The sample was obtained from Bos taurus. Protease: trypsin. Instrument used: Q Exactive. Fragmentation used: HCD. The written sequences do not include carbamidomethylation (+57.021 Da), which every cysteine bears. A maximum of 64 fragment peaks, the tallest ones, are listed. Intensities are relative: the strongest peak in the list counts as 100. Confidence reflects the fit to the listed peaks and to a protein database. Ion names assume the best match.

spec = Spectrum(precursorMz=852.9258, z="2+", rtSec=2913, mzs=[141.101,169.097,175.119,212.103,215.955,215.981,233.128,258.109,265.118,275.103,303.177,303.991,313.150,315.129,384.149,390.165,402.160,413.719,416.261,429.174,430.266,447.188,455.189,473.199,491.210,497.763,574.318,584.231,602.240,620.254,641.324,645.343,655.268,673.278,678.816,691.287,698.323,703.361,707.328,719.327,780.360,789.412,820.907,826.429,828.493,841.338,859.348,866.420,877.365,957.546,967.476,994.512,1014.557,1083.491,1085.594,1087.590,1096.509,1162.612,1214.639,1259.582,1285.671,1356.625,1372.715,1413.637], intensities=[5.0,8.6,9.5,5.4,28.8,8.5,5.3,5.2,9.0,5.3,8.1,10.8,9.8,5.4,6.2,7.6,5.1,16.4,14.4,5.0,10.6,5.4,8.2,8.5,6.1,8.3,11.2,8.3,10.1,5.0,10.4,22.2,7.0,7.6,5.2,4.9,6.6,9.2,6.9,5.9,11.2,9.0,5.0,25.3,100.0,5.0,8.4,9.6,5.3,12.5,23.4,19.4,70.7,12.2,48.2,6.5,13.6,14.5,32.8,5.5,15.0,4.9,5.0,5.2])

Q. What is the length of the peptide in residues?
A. Length: 17 residues.

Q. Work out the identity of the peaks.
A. 175.119 y1 +R | 303.177 y2 +Q | 416.261 y3 +L | 828.493 y7 | 957.546 y8 +E | 1014.557 y9 +G | 1085.594 y10 +A | 1214.639 y11 +E | 1285.671 y12 +A | 1372.715 y13 +S | 491.210 b6 | 620.254 b7 +E | 691.287 b8 +A | 258.109 b3-H2O | 315.129 b4-H2O | 402.160 b5-H2O | 473.199 b6-H2O | 602.240 b7-H2O | 673.278 b8-H2O | 859.348 b10-H2O

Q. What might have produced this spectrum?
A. TSSGSAEAGEPTTLLQR
ID confidence: 99%
Apparently also in the isolation window: EYGPYETYEGSPVSK (2+), giving 430.266 y4 | 447.188 b4 | 574.318 y6 | 703.361 y7 | 866.420 y8 | 967.476 y9 | 1096.509 y10 | 1259.582 y11 | 1356.625 y12